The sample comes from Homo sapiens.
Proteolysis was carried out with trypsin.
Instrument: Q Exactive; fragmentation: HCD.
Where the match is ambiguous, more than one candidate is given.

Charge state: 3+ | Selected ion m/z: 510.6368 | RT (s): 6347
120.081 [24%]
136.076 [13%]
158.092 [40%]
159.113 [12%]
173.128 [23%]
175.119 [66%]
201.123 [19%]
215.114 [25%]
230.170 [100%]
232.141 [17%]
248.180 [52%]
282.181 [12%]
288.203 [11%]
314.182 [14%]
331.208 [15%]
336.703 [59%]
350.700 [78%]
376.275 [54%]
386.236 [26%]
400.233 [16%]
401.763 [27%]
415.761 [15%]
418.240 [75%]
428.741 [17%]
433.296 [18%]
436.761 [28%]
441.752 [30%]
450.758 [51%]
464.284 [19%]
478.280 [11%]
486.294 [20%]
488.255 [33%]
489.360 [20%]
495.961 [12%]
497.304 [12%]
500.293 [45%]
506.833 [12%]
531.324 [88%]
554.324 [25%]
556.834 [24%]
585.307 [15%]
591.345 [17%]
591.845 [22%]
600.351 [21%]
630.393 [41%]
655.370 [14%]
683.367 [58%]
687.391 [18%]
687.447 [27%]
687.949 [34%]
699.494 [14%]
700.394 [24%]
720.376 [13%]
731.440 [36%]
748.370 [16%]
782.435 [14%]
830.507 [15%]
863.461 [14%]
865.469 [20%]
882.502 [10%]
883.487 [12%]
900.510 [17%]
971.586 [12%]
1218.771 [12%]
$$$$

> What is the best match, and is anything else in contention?
(tmt)-RQGEVTVLSVGR
Est. probability: 99%

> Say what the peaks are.
y1-NH3 (158.092) | int(VT-CO) (173.128) | y1 (175.119) | int(VT) (201.123) | y2-NH3 (215.114) | whole tag (230.170) | y2 (232.141) | y3-NH3 (314.182) | y3 (331.208) | b4++ (350.700) | b5++ (400.233) | y8++ (415.761) | y4 (418.240) | b6-H2O++ (441.752) | b6++ (450.758) | b2-NH3 (497.304) | b7++ (500.293) | y5 (531.324) | b3-NH3 (554.324) | b8++ (556.834) | b9-H2O++ (591.345) | b9-H2O++ isotope (591.845) | b9++ (600.351) | y6 (630.393) | b4-NH3 (683.367) | b4 (700.394) | y7 (731.440) | b5-NH3 (782.435) | y8 (830.507) | b6-H2O (882.502) | b6-NH3 (883.487) | b6 (900.510)

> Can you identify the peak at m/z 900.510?
The signal at m/z 900.510 is annotated b6: the first 6 residues (RQGEVT), charge 1+.